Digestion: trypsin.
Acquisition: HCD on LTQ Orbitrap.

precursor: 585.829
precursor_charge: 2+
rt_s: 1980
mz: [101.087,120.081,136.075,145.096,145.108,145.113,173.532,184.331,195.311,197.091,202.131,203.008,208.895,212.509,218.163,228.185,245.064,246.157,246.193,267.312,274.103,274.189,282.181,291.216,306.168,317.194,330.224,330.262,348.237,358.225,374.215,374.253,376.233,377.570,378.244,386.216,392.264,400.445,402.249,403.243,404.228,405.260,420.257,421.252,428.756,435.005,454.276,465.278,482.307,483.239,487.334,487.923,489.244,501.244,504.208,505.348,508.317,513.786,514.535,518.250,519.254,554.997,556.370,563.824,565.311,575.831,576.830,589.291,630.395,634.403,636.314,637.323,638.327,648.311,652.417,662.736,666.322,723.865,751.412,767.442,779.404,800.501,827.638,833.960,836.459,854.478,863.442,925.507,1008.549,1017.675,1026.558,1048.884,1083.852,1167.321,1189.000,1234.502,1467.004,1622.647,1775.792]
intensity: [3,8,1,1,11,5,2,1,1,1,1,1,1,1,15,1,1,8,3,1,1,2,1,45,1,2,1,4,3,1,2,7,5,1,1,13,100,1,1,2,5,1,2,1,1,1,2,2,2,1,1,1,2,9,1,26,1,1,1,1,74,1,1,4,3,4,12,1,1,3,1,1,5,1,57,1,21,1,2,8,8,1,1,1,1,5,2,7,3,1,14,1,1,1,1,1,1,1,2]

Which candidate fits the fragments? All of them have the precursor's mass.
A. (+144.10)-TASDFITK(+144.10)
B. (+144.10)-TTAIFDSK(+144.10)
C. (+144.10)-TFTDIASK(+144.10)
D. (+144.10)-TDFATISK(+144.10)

A

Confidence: 0.99
Ions assigned: 392.264 -> y2, 519.254 -> b4, 652.417 -> y4, 291.216 -> y1, 505.348 -> y3, 666.322 -> b5, 218.163 -> a1, 386.216 -> b3-H2O, 576.830 -> prec-H2O++, 145.108 -> intact tag, 501.244 -> b4-H2O, 246.157 -> b1, 767.442 -> y5, 779.404 -> b6, 120.081 -> imm. F, 374.253 -> y2-H2O, 925.507 -> y7, 404.228 -> b3, 854.478 -> y6, 638.327 -> a5, 376.233 -> a3, 634.403 -> y4-H2O, 274.189 -> y1-NH3, 317.194 -> b2, 751.412 -> a6, 487.334 -> y3-H2O, 274.103 -> int(ASD), 836.459 -> y6-H2O, 648.311 -> b5-H2O